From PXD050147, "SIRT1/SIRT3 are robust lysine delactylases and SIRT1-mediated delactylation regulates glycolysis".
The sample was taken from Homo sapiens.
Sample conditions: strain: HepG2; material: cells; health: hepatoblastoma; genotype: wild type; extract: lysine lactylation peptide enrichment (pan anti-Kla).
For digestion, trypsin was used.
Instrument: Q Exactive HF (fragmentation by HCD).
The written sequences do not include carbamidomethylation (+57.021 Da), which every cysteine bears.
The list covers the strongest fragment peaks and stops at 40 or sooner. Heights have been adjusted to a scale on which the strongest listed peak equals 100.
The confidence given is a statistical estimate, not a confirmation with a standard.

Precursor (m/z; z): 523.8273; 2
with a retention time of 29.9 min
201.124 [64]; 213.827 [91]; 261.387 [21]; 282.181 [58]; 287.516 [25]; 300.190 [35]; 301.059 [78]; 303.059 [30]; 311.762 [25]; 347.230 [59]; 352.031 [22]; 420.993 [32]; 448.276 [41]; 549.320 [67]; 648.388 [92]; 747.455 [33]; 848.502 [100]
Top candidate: VVTVVTTK(lac)K (50%) or VVTVVTTKK(lac) (25%)
Measured neutral mass: 1045.640 Da
Labelled peaks for the leading candidate: int VT at 201.124 | b3-H2O at 282.181 | b3 at 300.190 | y2 at 347.230 | y3 at 448.276 | y4 at 549.320 | y5 at 648.388 | y6 at 747.455 | y7 at 848.502